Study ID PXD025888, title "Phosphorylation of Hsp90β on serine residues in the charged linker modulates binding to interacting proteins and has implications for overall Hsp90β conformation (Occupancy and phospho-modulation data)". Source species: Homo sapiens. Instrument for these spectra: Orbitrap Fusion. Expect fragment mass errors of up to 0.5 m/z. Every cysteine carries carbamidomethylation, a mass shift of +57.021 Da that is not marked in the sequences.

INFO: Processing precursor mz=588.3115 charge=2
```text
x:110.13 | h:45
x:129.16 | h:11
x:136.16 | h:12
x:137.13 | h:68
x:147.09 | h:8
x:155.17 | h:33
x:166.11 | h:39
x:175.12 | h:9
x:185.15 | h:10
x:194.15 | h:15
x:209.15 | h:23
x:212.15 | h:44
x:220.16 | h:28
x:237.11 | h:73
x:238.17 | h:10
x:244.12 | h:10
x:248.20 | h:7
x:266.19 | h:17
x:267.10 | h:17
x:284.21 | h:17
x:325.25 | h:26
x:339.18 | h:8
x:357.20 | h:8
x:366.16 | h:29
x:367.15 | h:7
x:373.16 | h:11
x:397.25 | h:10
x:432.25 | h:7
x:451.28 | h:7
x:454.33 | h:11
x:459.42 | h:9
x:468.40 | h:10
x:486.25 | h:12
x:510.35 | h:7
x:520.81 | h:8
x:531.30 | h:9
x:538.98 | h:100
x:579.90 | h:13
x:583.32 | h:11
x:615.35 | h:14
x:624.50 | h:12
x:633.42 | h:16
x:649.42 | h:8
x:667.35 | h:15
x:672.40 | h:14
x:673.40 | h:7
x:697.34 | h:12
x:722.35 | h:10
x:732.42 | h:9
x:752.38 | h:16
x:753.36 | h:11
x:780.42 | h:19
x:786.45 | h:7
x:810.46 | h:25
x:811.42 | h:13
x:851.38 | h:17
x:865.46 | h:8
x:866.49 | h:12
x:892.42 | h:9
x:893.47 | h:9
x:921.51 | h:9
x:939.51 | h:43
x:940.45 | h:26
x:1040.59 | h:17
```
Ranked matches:
- VHELNEEIGK(+8): near certain
Modified residues: a heavy SILAC label on K10
Theoretical neutral mass: 1174.6074 Da
Precursor mass error: +0.9 ppm
Bond coverage: 9 of 9
Measured neutral mass: 1174.608 Da
Order not fixed by the main ion series: none
Interpreted peaks: 110.13 -> immonium H; 137.13 -> y1-H2O; 155.17 -> y1; 194.15 -> y2-H2O; 209.15 -> a2; 212.15 -> y2; 237.11 -> b2; 325.25 -> y3; 366.16 -> b3; 367.15 -> b3 M+1; 451.28 -> a4; 454.33 -> y4; 538.98 -> y9 2+; 583.32 -> y5; 697.34 -> y6; 722.35 -> b6; 810.46 -> y7; 811.42 -> y7 M+1; 851.38 -> b7; 921.51 -> y8-H2O; 939.51 -> y8; 940.45 -> y8 M+1